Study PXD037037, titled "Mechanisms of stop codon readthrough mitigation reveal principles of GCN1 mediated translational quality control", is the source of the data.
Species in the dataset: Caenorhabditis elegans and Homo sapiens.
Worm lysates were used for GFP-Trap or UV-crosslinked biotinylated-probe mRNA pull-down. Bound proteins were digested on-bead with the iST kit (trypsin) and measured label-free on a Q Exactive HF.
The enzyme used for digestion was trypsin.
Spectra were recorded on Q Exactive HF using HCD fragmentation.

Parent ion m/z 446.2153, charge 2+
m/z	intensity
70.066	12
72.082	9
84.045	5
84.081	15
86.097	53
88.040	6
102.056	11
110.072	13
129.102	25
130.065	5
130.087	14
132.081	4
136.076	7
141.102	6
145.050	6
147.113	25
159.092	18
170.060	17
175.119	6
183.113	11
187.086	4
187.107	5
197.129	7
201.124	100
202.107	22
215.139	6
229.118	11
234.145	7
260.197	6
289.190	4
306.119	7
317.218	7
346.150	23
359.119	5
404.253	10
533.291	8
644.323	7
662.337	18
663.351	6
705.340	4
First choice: WNDELSK
How sure: 0.90
Modifications: none | Error: +3.0 ppm | Bond coverage: 3 of 6 | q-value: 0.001 | Protein match: ABC transporter domain-containing protein (abcf-3, Q20306) | Protein positions: 289-295
Explained peaks:
84.045 → immonium E-H2O
84.081 → immonium K-NH3
86.097 → immonium L/I
88.040 → immonium D
102.056 → immonium E
129.102 → y1-H2O
130.087 → y1-NH3
147.113 → y1
159.092 → immonium W
234.145 → y2
359.119 → internal NDE
705.340 → y6